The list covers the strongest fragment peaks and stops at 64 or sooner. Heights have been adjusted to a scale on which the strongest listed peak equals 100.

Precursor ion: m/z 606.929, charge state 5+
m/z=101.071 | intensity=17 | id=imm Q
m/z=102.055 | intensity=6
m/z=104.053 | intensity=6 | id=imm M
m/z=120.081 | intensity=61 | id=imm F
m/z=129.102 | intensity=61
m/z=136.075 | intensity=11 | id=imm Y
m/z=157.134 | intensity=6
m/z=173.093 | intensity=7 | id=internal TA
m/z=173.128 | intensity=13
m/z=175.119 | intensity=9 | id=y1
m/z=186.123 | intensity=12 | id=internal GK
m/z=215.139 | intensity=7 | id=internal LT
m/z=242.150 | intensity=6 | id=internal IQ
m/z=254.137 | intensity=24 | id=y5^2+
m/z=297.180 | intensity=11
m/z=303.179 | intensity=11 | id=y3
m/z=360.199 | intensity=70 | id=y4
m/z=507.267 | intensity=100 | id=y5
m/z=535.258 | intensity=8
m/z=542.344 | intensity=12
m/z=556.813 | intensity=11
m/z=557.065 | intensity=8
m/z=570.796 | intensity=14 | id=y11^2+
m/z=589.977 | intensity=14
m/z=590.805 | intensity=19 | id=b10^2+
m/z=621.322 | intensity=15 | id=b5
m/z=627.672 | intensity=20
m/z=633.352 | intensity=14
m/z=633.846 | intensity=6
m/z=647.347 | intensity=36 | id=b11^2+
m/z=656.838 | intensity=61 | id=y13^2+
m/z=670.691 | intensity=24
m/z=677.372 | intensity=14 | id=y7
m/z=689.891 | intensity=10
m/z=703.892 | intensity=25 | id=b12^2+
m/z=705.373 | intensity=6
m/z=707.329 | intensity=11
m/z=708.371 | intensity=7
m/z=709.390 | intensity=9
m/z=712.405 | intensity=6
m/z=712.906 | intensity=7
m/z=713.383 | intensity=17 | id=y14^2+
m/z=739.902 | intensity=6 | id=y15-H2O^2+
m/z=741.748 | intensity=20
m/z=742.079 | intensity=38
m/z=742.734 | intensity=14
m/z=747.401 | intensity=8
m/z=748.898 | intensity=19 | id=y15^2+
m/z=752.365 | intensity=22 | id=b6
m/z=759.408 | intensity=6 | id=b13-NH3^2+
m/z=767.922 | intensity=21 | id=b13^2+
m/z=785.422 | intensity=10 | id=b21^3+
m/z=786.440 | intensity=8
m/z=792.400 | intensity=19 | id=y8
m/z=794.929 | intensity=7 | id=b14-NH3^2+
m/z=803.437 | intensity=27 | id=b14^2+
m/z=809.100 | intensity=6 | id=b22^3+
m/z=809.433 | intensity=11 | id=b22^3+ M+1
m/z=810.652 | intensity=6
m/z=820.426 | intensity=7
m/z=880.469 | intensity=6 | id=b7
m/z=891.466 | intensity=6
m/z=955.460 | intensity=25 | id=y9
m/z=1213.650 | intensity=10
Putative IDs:
#1 KYTDIMKTQALIQALTAGKYDAVFGGAR (prob. 99%)
Mods: none; Molecular formula: C136H220N36O40S; Backbone bonds with an ion: 18 of 27; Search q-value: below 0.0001; Protein match: Sulfate adenylyltransferase subunit 2 (cysD, B2URN8); Residues: 110-137; Protein's organism: Akkermansia muciniphila; Neutral mass: 3029.609 Da

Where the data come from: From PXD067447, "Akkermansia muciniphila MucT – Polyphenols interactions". Origin (species): Akkermansia muciniphila ATCC BAA-835. Experimental condition: strain: MucT (ATCC BAA-835); material: cells; medium: basal medium; treatment: vehicle control; time: 21 h. The digestion used trypsin. Data were collected with HCD fragmentation on Orbitrap Exploris 480.